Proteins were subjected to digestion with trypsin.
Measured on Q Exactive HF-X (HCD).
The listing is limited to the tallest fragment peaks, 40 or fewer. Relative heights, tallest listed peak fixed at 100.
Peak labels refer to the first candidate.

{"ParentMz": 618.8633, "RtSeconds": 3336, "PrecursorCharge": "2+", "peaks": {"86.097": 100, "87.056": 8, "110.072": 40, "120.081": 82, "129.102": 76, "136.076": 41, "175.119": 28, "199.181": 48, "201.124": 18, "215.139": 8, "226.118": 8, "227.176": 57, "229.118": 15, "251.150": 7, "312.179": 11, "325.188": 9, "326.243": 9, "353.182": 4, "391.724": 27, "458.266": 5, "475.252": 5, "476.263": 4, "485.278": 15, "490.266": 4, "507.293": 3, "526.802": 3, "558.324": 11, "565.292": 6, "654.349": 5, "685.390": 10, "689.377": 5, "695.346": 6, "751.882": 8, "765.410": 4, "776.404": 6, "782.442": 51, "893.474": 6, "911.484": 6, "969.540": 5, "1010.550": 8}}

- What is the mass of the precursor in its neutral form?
  The m/z less the proton mass (1.00728), all multiplied by 2, is 1235.712 Da.

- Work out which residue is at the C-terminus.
  K, lysine.

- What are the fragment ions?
  475.25 y4, 685.39 y6, 782.44 y7, 391.72 y7^2+, 911.48 y8, 1010.55 y9, 227.18 b2, 326.24 b3, 129.10 y1-18, 765.41 y7-17, 893.47 y8-18, 199.18 a2, 201.12 internal VE-28, 229.12 internal VE, 507.29 internal PPLAQ, 86.10 imm(L/I)

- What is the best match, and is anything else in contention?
  #1 LLVEPPLAQEK (near certain)